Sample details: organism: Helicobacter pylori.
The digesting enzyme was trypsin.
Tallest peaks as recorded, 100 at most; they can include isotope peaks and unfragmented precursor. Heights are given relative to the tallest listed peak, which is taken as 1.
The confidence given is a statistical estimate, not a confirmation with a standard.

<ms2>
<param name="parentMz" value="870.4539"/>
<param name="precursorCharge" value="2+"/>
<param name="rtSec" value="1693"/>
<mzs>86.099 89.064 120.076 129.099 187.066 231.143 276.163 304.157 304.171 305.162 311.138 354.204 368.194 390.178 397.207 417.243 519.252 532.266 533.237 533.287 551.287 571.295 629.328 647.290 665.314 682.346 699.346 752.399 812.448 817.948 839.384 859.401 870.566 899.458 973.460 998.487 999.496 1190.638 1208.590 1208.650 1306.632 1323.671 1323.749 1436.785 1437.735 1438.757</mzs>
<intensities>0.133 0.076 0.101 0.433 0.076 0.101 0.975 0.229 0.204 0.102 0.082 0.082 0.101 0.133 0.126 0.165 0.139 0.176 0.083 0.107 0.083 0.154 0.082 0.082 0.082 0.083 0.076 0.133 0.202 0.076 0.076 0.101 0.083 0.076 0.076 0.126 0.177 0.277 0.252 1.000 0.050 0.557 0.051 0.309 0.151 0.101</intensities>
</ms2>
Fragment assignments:
571.295  y4
699.346  y5 +Q
812.448  y6 +I
998.487  y8 +GE
1208.650  y10 +PL
1323.671  y11 +D
1436.785  y12 +L
304.171  b2 +(cam)-VF
417.243  b3 +L
532.266  b4 +D
629.328  b5 +P
682.346  y5-17
1190.638  y10-18
1306.632  y11-17
129.099  a1
276.163  a2
311.138  internal-FY
390.178  internal-QNF
397.207  internal-PLGE
86.099  imm(L/I)
Interpretation: (cam)-VFLDPLGEIQNFYK
Confidence: 70%